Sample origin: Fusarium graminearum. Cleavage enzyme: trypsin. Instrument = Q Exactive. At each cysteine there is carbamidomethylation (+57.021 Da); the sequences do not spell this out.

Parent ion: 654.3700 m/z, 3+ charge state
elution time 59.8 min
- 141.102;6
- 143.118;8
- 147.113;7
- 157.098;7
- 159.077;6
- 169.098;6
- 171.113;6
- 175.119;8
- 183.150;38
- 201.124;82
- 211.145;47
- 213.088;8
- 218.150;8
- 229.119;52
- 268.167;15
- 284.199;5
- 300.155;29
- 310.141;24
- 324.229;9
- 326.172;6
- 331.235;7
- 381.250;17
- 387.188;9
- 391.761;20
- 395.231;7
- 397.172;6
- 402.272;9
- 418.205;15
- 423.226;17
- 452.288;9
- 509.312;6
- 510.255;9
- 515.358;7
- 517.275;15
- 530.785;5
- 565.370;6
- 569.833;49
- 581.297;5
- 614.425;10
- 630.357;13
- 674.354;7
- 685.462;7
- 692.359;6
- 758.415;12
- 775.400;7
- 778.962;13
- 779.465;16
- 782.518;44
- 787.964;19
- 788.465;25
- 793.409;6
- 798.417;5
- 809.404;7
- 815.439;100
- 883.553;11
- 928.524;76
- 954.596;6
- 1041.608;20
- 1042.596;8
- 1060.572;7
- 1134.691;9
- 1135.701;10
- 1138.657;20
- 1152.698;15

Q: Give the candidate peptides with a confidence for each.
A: DLASPPDLPTATPAVLALAK
Assignment confidence: confident, 99%

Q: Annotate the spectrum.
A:
y1	147.113
a2	201.124
y2	218.150
b2	229.119
internal-AVL	284.199
b3	300.155
internal-PPD	310.141
internal-PDL	326.172
y3	331.235
b4	387.188
y8++	391.761
internal-SPPD	397.172
y4	402.272
internal-PPDL	423.226
internal-PAVLA	452.288
y5	515.358
internal-PAVLAL	565.370
b6	581.297
y6	614.425
y7	685.462
y16-H2O++	778.962
y16-H2O++ 13C	779.465
y8	782.518
y16++	787.964
y16++ 13C	788.465
b8	809.404
y10	954.596
y12-H2O	1134.691
y12-H2O 13C	1135.701
y12	1152.698
Likely interfering peptide: GIPLIGQLVAGDR [z=2] - b2 171.113, y1 175.119, b3 268.167, b4 381.250, y4 418.205, y5 517.275, y6 630.357, y7 758.415, y8 815.439, y9 928.524, y10 1041.608, y11 1138.657